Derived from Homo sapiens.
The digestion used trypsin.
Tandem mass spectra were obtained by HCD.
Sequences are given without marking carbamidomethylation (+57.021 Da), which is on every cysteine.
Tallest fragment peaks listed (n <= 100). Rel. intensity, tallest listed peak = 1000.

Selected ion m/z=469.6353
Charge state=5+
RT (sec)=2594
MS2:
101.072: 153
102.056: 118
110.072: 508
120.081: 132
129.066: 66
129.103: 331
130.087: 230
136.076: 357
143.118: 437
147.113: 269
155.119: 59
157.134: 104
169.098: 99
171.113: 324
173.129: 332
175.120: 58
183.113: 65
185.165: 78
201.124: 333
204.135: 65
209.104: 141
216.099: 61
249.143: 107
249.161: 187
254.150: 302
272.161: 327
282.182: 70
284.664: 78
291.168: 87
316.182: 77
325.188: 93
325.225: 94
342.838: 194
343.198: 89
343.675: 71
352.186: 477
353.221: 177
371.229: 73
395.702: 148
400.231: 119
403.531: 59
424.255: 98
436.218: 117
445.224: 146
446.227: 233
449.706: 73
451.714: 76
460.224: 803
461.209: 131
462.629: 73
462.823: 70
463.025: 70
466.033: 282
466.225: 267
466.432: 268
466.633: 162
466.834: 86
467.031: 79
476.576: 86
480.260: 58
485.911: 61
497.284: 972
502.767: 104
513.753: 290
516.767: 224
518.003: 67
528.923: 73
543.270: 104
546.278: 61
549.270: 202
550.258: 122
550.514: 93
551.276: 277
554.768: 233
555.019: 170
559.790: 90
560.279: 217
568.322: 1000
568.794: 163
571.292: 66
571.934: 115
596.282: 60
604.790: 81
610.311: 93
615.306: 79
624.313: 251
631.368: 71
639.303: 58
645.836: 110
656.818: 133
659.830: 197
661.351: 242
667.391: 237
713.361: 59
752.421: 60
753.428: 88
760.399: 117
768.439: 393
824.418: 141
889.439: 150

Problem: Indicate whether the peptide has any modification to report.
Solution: No, nothing to report.

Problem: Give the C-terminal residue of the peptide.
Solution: Lysine [K].

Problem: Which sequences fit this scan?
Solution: QRRFDSELSQAHEEAQREK
Confidence in the match: 99%

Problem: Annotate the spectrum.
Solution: 101.072 = a1; 102.056 = E immonium; 110.072 = H immonium; 120.081 = F immonium; 129.103 = y1-H2O; 130.087 = y1-NH3; 147.113 = y1; 316.182 = y5 2+; 342.838 = y8 3+; 343.675 = b5-NH3 2+; 352.186 = b5 2+; 395.702 = b6 2+; 436.218 = y7-H2O 2+; 445.224 = y7 2+; 451.714 = b7-NH3 2+; 460.224 = b7 2+; 466.033 = precursor-H2O 5+; 466.225 = precursor-NH3 5+; 485.911 = b12 3+; 513.753 = y8 2+; 516.767 = b8 2+; 528.923 = b13 3+; 549.270 = y9 2+; 551.276 = b9-H2O 2+; 560.279 = b9 2+; 571.934 = b14 3+; 604.790 = y10-NH3 2+; 615.306 = b10-H2O 2+; 624.313 = b10 2+; 656.818 = y11 2+; 659.830 = b11 2+; 713.361 = y12 2+; 760.399 = y6; 889.439 = y7

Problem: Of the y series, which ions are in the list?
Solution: y1, y5, y6, y7, y8, y9, y11 and y12.